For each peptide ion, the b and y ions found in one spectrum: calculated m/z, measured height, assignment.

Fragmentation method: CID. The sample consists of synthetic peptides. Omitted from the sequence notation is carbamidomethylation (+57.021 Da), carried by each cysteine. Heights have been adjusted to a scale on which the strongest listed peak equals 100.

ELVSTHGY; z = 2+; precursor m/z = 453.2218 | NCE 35
mz: 182.081, int: 2 <y1>
mz: 239.103, int: 4 <y2>
mz: 243.134, int: 5 <b2>
mz: 332.158, int: 24 <y6²⁺>
mz: 342.202, int: 3 <b3>
mz: 376.162, int: 6 <y3>
mz: 477.209, int: 17 <y4>
mz: 564.241, int: 100 <y5>
mz: 663.310, int: 14 <y6>
mz: 724.362, int: 1 <b7>

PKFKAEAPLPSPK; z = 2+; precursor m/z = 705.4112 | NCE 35
mz: 226.155, int: 21 <b2>
mz: 244.166, int: 14 <y2>
mz: 331.198, int: 3 <y3>
mz: 351.203, int: 1 <b6²⁺>
mz: 355.216, int: 7 <y7²⁺>
mz: 373.223, int: 30 <b3>
mz: 419.737, int: 2 <y8²⁺>
mz: 428.250, int: 30 <y4>
mz: 455.256, int: 2 <y9²⁺>
mz: 491.790, int: 2 <b9²⁺>
mz: 501.318, int: 19 <b4>
mz: 519.303, int: 10 <y10²⁺>
mz: 540.316, int: 7 <b10²⁺>
mz: 541.334, int: 9 <y5>
mz: 572.355, int: 15 <b5>
mz: 583.832, int: 13 <b11²⁺>
mz: 592.837, int: 31 <y11²⁺>
mz: 632.358, int: 12 <b12²⁺>
mz: 638.387, int: 53 <y6>
mz: 656.885, int: 33 <y12²⁺>
mz: 709.424, int: 5 <y7>
mz: 772.435, int: 35 <b7>
mz: 838.467, int: 54 <y8>
mz: 869.488, int: 6 <b8>
mz: 909.504, int: 100 <y9>
mz: 982.572, int: 56 <b9>
mz: 1037.599, int: 42 <y10>
mz: 1079.625, int: 4 <b10>
mz: 1166.657, int: 31 <b11>
mz: 1184.667, int: 59 <y11>
mz: 1263.710, int: 8 <b12>

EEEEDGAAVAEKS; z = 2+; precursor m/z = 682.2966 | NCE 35
mz: 234.145, int: 11 <y2>
mz: 259.092, int: 5 <b2>
mz: 338.187, int: 4 <y7²⁺>
mz: 363.187, int: 11 <y3>
mz: 434.225, int: 100 <y4>
mz: 533.293, int: 26 <y5>
mz: 553.254, int: 5 <y11²⁺>
mz: 604.330, int: 30 <y6>
mz: 617.775, int: 8 <y12²⁺>
mz: 629.775, int: 6 <b12²⁺>
mz: 632.205, int: 9 <b5>
mz: 675.367, int: 3 <y7>
mz: 732.389, int: 25 <y8>
mz: 760.263, int: 6 <b7>
mz: 831.300, int: 9 <b8>
mz: 847.416, int: 14 <y9>
mz: 930.369, int: 35 <b9>
mz: 976.458, int: 11 <y10>
mz: 1001.406, int: 11 <b10>
mz: 1105.501, int: 10 <y11>
mz: 1130.448, int: 17 <b11>

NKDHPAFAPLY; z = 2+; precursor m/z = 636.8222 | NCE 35
mz: 243.145, int: 3 <b2>
mz: 295.165, int: 5 <y2>
mz: 358.172, int: 3 <b3>
mz: 392.218, int: 40 <y3>
mz: 441.217, int: 3 <b8²⁺>
mz: 463.255, int: 23 <y4>
mz: 489.743, int: 18 <b9²⁺>
mz: 495.231, int: 27 <b4>
mz: 546.285, int: 100 <b10²⁺>
mz: 579.801, int: 6 <y10²⁺>
mz: 592.284, int: 6 <b5>
mz: 610.324, int: 5 <y5>
mz: 663.321, int: 10 <b6>
mz: 778.413, int: 34 <y7>
mz: 810.389, int: 29 <b7>
mz: 881.426, int: 94 <b8>
mz: 915.472, int: 5 <y8>
mz: 978.479, int: 3 <b9>
mz: 1030.499, int: 8 <y9>
mz: 1091.563, int: 8 <b10>

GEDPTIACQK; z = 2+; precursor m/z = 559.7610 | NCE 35
mz: 187.071, int: 15 <b2>
mz: 275.171, int: 4 <y2>
mz: 302.098, int: 37 <b3>
mz: 360.689, int: 2 <y6²⁺>
mz: 399.151, int: 4 <b4>
mz: 409.215, int: 100 <y7²⁺>
mz: 435.202, int: 32 <y3>
mz: 466.729, int: 80 <y8²⁺>
mz: 500.199, int: 7 <b5>
mz: 506.239, int: 97 <y4>
mz: 531.250, int: 3 <y9²⁺>
mz: 613.283, int: 64 <b6>
mz: 619.323, int: 16 <y5>
mz: 684.320, int: 27 <b7>
mz: 720.371, int: 11 <y6>
mz: 817.424, int: 95 <y7>
mz: 844.351, int: 7 <b8>
mz: 932.451, int: 43 <y8>
mz: 972.409, int: 7 <b9>

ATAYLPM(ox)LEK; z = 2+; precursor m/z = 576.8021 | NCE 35
mz: 173.092, int: 4 <b2>
mz: 244.129, int: 2 <b3>
mz: 276.155, int: 35 <y2>
mz: 373.709, int: 8 <y6²⁺>
mz: 389.239, int: 6 <y3>
mz: 407.193, int: 12 <b4>
mz: 455.241, int: 2 <y7²⁺>
mz: 490.760, int: 25 <y8²⁺>
mz: 520.277, int: 40 <b5>
mz: 536.275, int: 2 <y4>
mz: 541.284, int: 6 <y9²⁺>
mz: 633.328, int: 100 <y5>
mz: 746.412, int: 44 <y6>
mz: 764.365, int: 2 <b7>
mz: 877.449, int: 2 <b8>
mz: 909.475, int: 32 <y7>
mz: 980.512, int: 34 <y8>
mz: 1006.491, int: 5 <b9>

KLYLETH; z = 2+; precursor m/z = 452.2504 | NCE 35
mz: 156.077, int: 22 <y1>
mz: 242.186, int: 14 <b2>
mz: 250.129, int: 8 <y4²⁺>
mz: 257.124, int: 33 <y2>
mz: 386.167, int: 8 <y3>
mz: 388.203, int: 6 <y6²⁺>
mz: 405.250, int: 4 <b3>
mz: 499.251, int: 16 <y4>
mz: 518.334, int: 6 <b4>
mz: 647.376, int: 25 <b5>
mz: 662.314, int: 100 <y5>
mz: 748.424, int: 18 <b6>
mz: 775.398, int: 69 <y6>

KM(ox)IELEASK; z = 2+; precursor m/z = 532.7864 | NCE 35
mz: 234.145, int: 17 <y2>
mz: 276.138, int: 8 <b2>
mz: 305.182, int: 47 <y3>
mz: 380.699, int: 3 <b6²⁺>
mz: 389.222, int: 6 <b3>
mz: 416.218, int: 11 <b7²⁺>
mz: 434.225, int: 11 <y4>
mz: 459.734, int: 31 <b8²⁺>
mz: 468.739, int: 17 <y8²⁺>
mz: 518.264, int: 14 <b4>
mz: 547.309, int: 28 <y5>
mz: 631.348, int: 6 <b5>
mz: 676.351, int: 22 <y6>
mz: 760.391, int: 25 <b6>
mz: 789.435, int: 75 <y7>
mz: 831.428, int: 25 <b7>
mz: 918.460, int: 22 <b8>
mz: 936.471, int: 100 <y8>

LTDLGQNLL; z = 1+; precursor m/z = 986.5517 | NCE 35
mz: 330.166, int: 1 <b3>
mz: 443.250, int: 1 <b4>
mz: 487.287, int: 2 <y4>
mz: 544.309, int: 6 <y5>
mz: 628.330, int: 15 <b6>
mz: 657.393, int: 12 <y6>
mz: 742.373, int: 21 <b7>
mz: 772.420, int: 8 <y7>
mz: 855.457, int: 100 <b8>
mz: 873.468, int: 5 <y8>

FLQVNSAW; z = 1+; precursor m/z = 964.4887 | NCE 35
mz: 389.218, int: 13 <b3>
mz: 477.209, int: 7 <y4>
mz: 488.287, int: 9 <b4>
mz: 576.278, int: 13 <y5>
mz: 602.330, int: 13 <b5>
mz: 689.362, int: 26 <b6>
mz: 704.336, int: 12 <y6>
mz: 760.399, int: 100 <b7>

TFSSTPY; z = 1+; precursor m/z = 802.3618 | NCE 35
mz: 249.123, int: 6 <b2>
mz: 279.134, int: 32 <y2>
mz: 336.155, int: 11 <b3>
mz: 380.182, int: 7 <y3>
mz: 423.187, int: 1 <b4>
mz: 467.214, int: 1 <y4>
mz: 524.235, int: 100 <b5>
mz: 554.246, int: 6 <y5>
mz: 621.288, int: 8 <b6>

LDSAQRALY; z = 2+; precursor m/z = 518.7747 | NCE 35
mz: 182.081, int: 37 <y1>
mz: 229.118, int: 18 <b2>
mz: 295.165, int: 15 <y2>
mz: 316.150, int: 4 <b3>
mz: 366.202, int: 3 <y3>
mz: 371.696, int: 18 <b7²⁺>
mz: 387.187, int: 3 <b4>
mz: 404.719, int: 17 <y7²⁺>
mz: 428.238, int: 100 <b8²⁺>
mz: 462.233, int: 2 <y8²⁺>
mz: 650.362, int: 18 <y5>
mz: 671.347, int: 12 <b6>
mz: 721.399, int: 8 <y6>
mz: 742.384, int: 39 <b7>
mz: 808.431, int: 40 <y7>
mz: 855.468, int: 90 <b8>
mz: 923.458, int: 5 <y8>

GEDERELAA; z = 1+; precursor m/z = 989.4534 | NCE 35
mz: 559.320, int: 16 <y5>
mz: 587.242, int: 4 <b5>
mz: 688.362, int: 100 <y6>
mz: 716.285, int: 4 <b6>
mz: 803.389, int: 16 <y7>
mz: 829.369, int: 4 <b7>
mz: 900.406, int: 10 <b8>

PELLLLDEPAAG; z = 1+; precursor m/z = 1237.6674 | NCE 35
mz: 453.271, int: 6 <b4>
mz: 566.355, int: 17 <b5>
mz: 672.320, int: 4 <y7>
mz: 679.439, int: 34 <b6>
mz: 785.404, int: 5 <y8>
mz: 794.466, int: 37 <b7>
mz: 898.488, int: 4 <y9>
mz: 923.508, int: 100 <b8>
mz: 1020.561, int: 6 <b9>
mz: 1091.598, int: 25 <b10>
mz: 1140.615, int: 3 <y11>
mz: 1162.635, int: 65 <b11>